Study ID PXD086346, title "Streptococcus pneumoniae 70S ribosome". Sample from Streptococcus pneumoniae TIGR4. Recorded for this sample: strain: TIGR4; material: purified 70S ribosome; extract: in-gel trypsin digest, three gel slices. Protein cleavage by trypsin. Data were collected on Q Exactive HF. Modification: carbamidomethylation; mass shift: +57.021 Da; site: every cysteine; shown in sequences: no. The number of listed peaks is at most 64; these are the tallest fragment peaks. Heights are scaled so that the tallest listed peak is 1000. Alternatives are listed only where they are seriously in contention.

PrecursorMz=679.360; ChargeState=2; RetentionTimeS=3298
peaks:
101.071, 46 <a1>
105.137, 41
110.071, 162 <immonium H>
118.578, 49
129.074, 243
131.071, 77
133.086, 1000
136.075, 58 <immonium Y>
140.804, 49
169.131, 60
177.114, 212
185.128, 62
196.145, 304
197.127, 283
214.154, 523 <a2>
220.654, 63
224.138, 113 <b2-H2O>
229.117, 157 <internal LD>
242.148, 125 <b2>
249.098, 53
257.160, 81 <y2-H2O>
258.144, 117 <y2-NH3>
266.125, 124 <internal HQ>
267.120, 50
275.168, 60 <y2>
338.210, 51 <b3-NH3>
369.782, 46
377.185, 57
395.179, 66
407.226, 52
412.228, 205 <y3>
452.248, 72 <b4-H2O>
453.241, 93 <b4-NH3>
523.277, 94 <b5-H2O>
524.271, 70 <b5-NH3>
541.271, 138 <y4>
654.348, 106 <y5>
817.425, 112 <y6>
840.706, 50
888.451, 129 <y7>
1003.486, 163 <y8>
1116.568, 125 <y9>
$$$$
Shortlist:
1. QILDAYIEHQK (0.99)
Modifications: none
Monoisotopic mass: 1356.7038 Da
Matched intensity: 51%
Backbone bonds with an ion: 8 of 10
Source protein: DNA gyrase subunit A (gyrA, P72524)
Protein positions: 346-356
Taxon: Streptococcus pneumoniae
Residues the ladder does not order: Q1-I2, Q10-K11